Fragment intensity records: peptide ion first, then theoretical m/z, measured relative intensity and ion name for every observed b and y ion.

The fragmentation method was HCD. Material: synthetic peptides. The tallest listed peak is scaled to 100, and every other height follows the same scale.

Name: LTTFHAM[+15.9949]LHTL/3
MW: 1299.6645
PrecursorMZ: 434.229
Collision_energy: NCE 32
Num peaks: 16
132.102 23 y1
215.139 55 b2
233.150 89 y2
370.208 44 y3
419.716 100 y7^2
483.293 11 y4
493.250 46 y8^2
534.768 34 b9^2
543.774 38 y9^2
585.292 47 b10^2
594.298 56 y10^2
630.328 18 y5
701.365 79 y6
818.387 35 b7
838.424 54 y7
985.492 17 y8

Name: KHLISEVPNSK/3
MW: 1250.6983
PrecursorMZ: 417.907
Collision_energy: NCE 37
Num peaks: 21
147.113 9 y1
190.126 1 b3^2
223.124 14 y4^2
234.145 40 y2
246.668 1 b4^2
266.161 20 b2
272.658 1 y5^2
290.184 1 b5^2
348.188 29 y3
354.706 1 b6^2
379.245 23 b3
404.240 1 b7^2
445.241 100 y4
492.329 6 b4
544.309 10 y5
562.309 2 y10^2
579.361 3 b5
673.352 3 y6
708.404 10 b6
760.384 3 y7
807.472 1 b7

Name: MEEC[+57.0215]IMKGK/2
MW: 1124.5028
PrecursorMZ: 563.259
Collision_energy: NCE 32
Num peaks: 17
147.113 15 y1
204.134 42 y2
261.090 83 b2
332.229 38 y3
368.696 6 y6^2
390.133 19 b3
433.217 16 y7^2
463.270 44 y4
497.738 22 y8^2
550.164 11 b4
576.354 24 y5
663.248 9 b5
736.384 49 y6
794.288 2 b6
865.427 100 y7
979.405 6 b8
994.470 53 y8

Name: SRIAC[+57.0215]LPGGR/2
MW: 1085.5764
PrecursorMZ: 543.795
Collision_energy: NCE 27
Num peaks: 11
175.119 73 y1
244.140 38 b2
386.215 60 y4
499.299 18 y5
500.279 18 y9^2
588.292 15 b5
659.329 33 y6
701.376 93 b6
730.366 73 y7
843.451 100 y8
912.472 45 b9

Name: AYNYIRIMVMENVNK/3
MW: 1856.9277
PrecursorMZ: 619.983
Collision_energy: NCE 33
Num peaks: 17
147.113 54 y1
235.108 45 b2
261.156 61 y2
349.151 14 b3
360.224 16 y3
391.203 6 b6^2
474.267 17 y4
603.310 22 y5
617.326 14 y10^2
673.868 24 y11^2
734.350 31 y6
755.399 36 y12^2
781.399 14 b6
812.421 100 y13^2
833.419 23 y7
893.953 7 y14^2
894.483 17 b7

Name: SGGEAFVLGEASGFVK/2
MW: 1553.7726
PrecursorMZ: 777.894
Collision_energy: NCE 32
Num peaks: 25
145.061 6 b2
147.113 8 y1
202.082 18 b3
246.181 10 y2
331.125 22 b4
393.250 8 y3
402.162 30 b5
450.271 16 y4
537.303 23 y5
549.230 30 b6
608.340 26 y6
648.299 19 b7
734.378 1 y15^2
737.383 12 y7
761.383 11 b8
794.404 100 y8
818.404 1 b9
907.488 96 y9
947.447 1 b10
1006.557 58 y10
1018.484 1 b11
1153.625 38 y11
1224.662 19 y12
1353.705 1 y13
1410.726 1 y14

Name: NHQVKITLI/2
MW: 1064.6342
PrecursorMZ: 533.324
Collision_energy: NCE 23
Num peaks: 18
132.102 10 y1
245.186 30 y2
252.109 72 b2
346.234 8 y3
360.711 8 b6^2
380.168 18 b3
411.235 23 b7^2
459.318 3 y4
467.777 100 b8^2
476.303 31 y8^2
479.236 29 b4
587.413 11 y5
607.331 8 b5
686.481 17 y6
720.415 23 b6
814.540 40 y7
821.463 21 b7
934.547 11 b8

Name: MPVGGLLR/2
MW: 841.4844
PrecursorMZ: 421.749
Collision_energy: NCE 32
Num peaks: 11
175.119 19 y1
229.101 6 b2
288.203 3 y2
328.169 9 b3
356.229 42 y7^2
385.190 1 b4
401.287 1 y3
458.309 6 y4
515.330 100 y5
614.398 63 y6
711.451 55 y7

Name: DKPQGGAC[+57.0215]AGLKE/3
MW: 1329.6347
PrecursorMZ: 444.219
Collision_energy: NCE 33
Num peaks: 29
148.060 24 y1
223.634 1 y4^2
235.124 2 b4^2
244.129 18 b2
259.153 3 y5^2
263.635 10 b5^2
276.155 100 y2
292.145 9 b6^2
327.664 5 b7^2
339.168 19 y6^2
341.182 1 b3
374.687 2 y7^2
389.239 17 y3
407.679 1 b8^2
446.261 78 y4
517.298 78 y5
526.262 4 b5
544.264 8 y11^2
583.283 29 b6
608.311 3 y12^2
654.321 31 b7
677.329 27 y6
748.366 5 y7
805.387 3 y8
814.351 10 b8
862.409 10 y9
942.410 2 b10
990.467 1 y10
1055.494 1 b11

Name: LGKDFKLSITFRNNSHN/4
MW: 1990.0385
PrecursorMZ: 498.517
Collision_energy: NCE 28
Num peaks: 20
133.061 45 y1
171.113 7 b2
270.120 4 y2
299.208 4 b3
345.203 7 b6^2
401.745 12 b7^2
414.235 42 b4
495.231 17 y8^2
526.611 47 y13^3
551.773 13 y9^2
561.303 8 b5
564.953 9 y14^3
595.289 63 y10^2
607.652 10 y15^3
620.336 8 b16^3
625.861 4 b11^2
626.659 100 y16^3
651.831 43 y11^2
689.398 14 b6
846.926 5 y14^2

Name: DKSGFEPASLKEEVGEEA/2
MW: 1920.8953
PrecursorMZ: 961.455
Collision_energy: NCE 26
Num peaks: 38
219.098 12 y2
244.129 26 b2
331.161 13 b3
348.140 4 y3
388.183 6 b4
405.162 11 y4
504.230 20 y5
535.251 23 b5
629.812 1 y12^2
633.273 6 y6
645.322 2 b12^2
664.294 100 b6
709.844 11 b13^2
759.378 42 b14^2
761.346 3 b7
762.315 6 y7
787.888 10 b15^2
832.384 16 b8
839.894 5 y16^2
852.410 64 b16^2
890.410 18 y8
903.941 34 y17^2
916.931 89 b17^2
919.416 12 b9
1003.494 11 y9
1032.500 18 b10
1090.526 11 y10
1160.595 11 b11
1258.616 74 y12
1289.637 6 b12
1387.659 11 y13
1418.680 11 b13
1517.748 11 b14
1534.727 3 y14
1574.770 2 b15
1591.749 7 y15
1678.781 10 y16
1703.812 2 b16